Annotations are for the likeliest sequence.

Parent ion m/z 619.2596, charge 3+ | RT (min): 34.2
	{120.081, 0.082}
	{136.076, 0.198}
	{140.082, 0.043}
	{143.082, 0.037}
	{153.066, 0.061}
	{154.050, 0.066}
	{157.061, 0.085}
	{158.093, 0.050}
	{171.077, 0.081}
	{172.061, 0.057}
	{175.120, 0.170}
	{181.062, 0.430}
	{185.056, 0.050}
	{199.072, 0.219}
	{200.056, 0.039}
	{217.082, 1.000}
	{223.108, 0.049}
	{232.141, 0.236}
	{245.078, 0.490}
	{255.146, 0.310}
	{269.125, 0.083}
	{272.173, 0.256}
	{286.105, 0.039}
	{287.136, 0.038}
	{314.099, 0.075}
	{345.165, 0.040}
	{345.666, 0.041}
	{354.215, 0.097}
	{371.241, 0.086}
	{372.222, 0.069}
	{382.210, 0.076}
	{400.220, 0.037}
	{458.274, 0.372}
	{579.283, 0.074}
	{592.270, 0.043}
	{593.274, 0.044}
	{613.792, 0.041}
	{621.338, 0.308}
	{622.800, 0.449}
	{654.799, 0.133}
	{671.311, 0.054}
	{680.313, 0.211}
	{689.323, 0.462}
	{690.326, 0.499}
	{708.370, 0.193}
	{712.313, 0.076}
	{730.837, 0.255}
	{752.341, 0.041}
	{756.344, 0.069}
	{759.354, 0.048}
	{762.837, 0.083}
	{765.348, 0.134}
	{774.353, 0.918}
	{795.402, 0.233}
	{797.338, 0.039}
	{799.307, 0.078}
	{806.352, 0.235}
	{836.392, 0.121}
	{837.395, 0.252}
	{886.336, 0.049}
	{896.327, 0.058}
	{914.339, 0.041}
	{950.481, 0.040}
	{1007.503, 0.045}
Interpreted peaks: a2 at 217.08, y15-CH4SO++ at 774.35, b2 at 245.08, y4 at 458.27, y2-NH3 at 255.15, y5 at 621.34, y2 at 272.17, y14-CH4SO++ at 730.84, y15++ at 806.35, y7 at 795.40, y13-CH4SO++ at 680.31, imm(Y) at 136.08, y6 at 708.37, y1 at 175.12, y3-NH3 at 354.22, y3 at 371.24, y14++ at 762.84, y13++ at 712.31, b3-H2O at 314.10, b9-H2O at 896.33, y1-NH3 at 158.09, b9 at 914.34
Ranking: {"DESTDSGLSM[Oxidation]SSYSVPR with a sodium ion in place of a proton (+21.982 Da); the site is not settled": 0.90}
Protein match: Transcriptional coactivator YAP1 (YAP1, P46937); Protein positions: 395-411; Protein's organism: Homo sapiens

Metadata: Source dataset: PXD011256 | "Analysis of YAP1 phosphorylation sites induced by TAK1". The sample was sourced from Homo sapiens. Conditions of this sample: strain: HEK293T; material: cells; genotype: Flag-YAP with HA-TAK1 kinase-dead overexpression; extract: anti-Flag immunoprecipitate (YAP). The proteins underwent trypsin digestion. Fragmentation was carried out by HCD, with LTQ Orbitrap Elite as the instrument.